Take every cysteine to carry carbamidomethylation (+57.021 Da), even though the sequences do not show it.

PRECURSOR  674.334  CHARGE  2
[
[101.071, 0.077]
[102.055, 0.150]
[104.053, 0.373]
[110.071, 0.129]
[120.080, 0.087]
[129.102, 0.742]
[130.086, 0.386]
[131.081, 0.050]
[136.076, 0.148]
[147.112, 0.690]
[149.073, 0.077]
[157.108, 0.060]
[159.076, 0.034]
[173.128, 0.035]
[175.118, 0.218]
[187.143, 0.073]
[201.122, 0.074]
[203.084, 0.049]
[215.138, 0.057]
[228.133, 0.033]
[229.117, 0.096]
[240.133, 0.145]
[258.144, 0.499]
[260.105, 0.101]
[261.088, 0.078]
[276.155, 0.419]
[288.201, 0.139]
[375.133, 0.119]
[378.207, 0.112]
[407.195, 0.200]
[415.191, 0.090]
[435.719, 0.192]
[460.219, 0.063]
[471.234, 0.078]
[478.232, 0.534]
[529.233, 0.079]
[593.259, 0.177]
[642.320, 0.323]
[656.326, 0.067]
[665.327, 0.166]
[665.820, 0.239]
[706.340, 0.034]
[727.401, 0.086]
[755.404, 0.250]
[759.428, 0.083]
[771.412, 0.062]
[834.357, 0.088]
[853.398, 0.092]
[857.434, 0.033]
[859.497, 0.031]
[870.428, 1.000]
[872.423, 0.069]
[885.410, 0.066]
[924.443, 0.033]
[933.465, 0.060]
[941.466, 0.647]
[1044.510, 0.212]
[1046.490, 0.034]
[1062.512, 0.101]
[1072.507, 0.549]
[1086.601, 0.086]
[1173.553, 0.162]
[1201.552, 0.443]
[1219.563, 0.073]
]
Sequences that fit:
1. REENLIDAMEK	99%
Elemental formula: C55H94N16O21S | Share of listed intensity explained: 80% | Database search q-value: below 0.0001 | From protein: Microtubule-actin cross-linking factor 1 (A0A7M7Q4I4) | Organism: Nasonia vitripennis | Observed mass: 1346.653 Da | Residues whose order the peaks leave open: R1-E2
Identified fragments:
| m/z | ion |
|---|---|
| 102.055 | imm. E |
| 104.053 | imm. M |
| 129.102 | y_1-H2O |
| 130.086 | y_1-NH3 |
| 147.112 | y_1 |
| 201.122 | internal-ID-CO |
| 203.084 | internal-AM |
| 228.133 | internal-NL |
| 229.117 | internal-ID |
| 258.144 | y_2-H2O |
| 261.088 | internal-ME |
| 276.155 | y_2 |
| 378.207 | b_6 2+ |
| 407.195 | y_3 |
| 415.191 | b_3 |
| 435.719 | b_7 2+ |
| 460.219 | y_4-H2O |
| 471.234 | b_8 2+ |
| 478.232 | y_4 |
| 529.233 | b_4 |
| 593.259 | y_5 |
| 642.320 | b_5 |
| 665.327 | precursor-H2O 2+ |
| 665.820 | precursor-NH3 2+ |
| 706.340 | y_6 |
| 755.404 | b_6 |
| 853.398 | b_7-NH3 |
| 870.428 | b_7 |
| 924.443 | b_8-NH3 |
| 933.465 | y_8 |
| 941.466 | b_8 |
| 1044.510 | y_9-H2O |
| 1062.512 | y_9 |
| 1072.507 | b_9 |
| 1173.553 | y_10-H2O |
| 1201.552 | b_10 |

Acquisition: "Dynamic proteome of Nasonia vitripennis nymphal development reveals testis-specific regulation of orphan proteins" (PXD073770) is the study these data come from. The sample material stems from Nasonia vitripennis. Digested with trypsin. The instrument in this experiment was Q Exactive HF.